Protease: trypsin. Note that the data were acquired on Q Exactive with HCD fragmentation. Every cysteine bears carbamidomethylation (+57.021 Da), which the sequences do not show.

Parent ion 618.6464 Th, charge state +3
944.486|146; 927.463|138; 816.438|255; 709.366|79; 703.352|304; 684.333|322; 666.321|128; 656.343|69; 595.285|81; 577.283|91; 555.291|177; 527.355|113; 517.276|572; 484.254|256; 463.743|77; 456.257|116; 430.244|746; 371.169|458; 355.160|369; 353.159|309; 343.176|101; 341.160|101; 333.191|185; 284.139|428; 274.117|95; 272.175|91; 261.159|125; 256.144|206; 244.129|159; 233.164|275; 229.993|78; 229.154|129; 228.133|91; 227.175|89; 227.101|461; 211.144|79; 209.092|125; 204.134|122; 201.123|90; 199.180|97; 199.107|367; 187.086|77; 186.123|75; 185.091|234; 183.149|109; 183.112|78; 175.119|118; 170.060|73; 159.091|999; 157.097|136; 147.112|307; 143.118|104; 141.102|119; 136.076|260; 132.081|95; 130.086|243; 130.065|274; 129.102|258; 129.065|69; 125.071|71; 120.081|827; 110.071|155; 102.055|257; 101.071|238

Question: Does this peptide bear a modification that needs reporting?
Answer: Negative.

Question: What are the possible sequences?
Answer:
* PSWLAEPEQLWSPWK	very high, 99%

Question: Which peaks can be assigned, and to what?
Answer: 101.071: immonium Q, 102.055: immonium E, 129.102: y1-H2O, 130.086: y1-NH3, 147.112: y1, 157.097: a2, 159.091: immonium W, 185.091: b2, 199.107: internal-EP-CO, 209.092: internal-EP-H2O, 227.101: internal-EP, 256.144: internal-PW-CO, 274.117: internal-SW, 284.139: internal-PW, 333.191: y2, 343.176: a3, 353.159: b3-H2O, 355.160: internal-PEQ, 371.169: b3, 430.244: y3, 456.257: a4, 463.743: y7-H2O^2+, 484.254: b4, 517.276: y4, 555.291: b5, 577.283: y9-NH3^2+, 656.343: a6, 666.321: b6-H2O, 684.333: b6, 703.352: y5, 816.438: y6, 927.463: y7-NH3

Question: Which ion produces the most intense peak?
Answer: Ion immonium W is the peak at m/z 159.091: the immonium ion of tryptophan.

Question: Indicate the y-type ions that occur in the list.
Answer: y1, y2, y3, y4, y5 and y6.

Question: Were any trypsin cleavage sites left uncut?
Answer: No, none.

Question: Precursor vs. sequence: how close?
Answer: Against the calculated m/z of 618.6455, the error is +1.4 ppm.